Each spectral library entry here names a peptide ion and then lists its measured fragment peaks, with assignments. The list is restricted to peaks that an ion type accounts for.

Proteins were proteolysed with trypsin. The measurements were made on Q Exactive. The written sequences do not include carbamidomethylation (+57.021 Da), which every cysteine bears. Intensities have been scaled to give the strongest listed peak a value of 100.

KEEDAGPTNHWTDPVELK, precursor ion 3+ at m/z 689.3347
101.11[7] [a(1)] 102.06[9] [imm E] 110.07[58] [imm H] 129.10[100] [y(1)-H2O] 130.09[36] [y(1)-NH3]
147.11[49] [y(1)] 159.09[23] [imm W] 240.13[15] [b(2)-H2O] 241.12[4] [b(2)-NH3] 242.19[5] [y(2)-H2O]
258.15[5] [b(2)] 260.20[34] [y(2)] 326.17[35] [int(PVE)] 370.17[4] [b(3)-NH3] 371.23[20] [y(3)-H2O]
387.19[5] [b(3)] 389.24[11] [y(3)] 439.26[9] [int(PVEL)] 502.21[7] [b(4)] 540.23[9] [b(10)^2+]
585.36[53] [y(5)] 630.27[5] [b(6)] 774.38[8] [y(14)-NH3^2+] 801.44[11] [y(7)] 942.41[14] [b(9)]
987.51[12] [y(8)] 1079.47[7] [b(10)] 1464.62[18] [b(13)-NH3] 1481.62[24] [b(13)]
Probability correct: 99%

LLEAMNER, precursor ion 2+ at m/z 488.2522
102.06[8] [imm E] 104.05[9] [imm M] 112.09[5] [imm R-NH3] 158.09[9] [y(1)-NH3] 175.12[47] [y(1)]
199.18[70] [a(2)] 215.14[7] [int(LE-CO)] 216.10[2] [int(NE-CO)] 227.18[16] [b(2)] 243.14[6] [int(LE)]
244.09[5] [int(NE)] 246.09[3] [int(MN)] 287.13[3] [y(2)-NH3] 304.16[8] [y(2)] 314.17[3] [int(LEA)]
375.13[2] [int(MNE)] 401.18[20] [y(3)-NH3] 418.21[7] [y(3)] 446.17[2] [int(EAMN)] 532.22[5] [y(4)-NH3]
549.25[13] [y(4)] 603.25[2] [y(5)-NH3] 620.28[56] [y(5)] 731.31[15] [y(6)-H2O] 749.33[100] [y(6)]
862.41[20] [y(7)]
Probability correct: 99%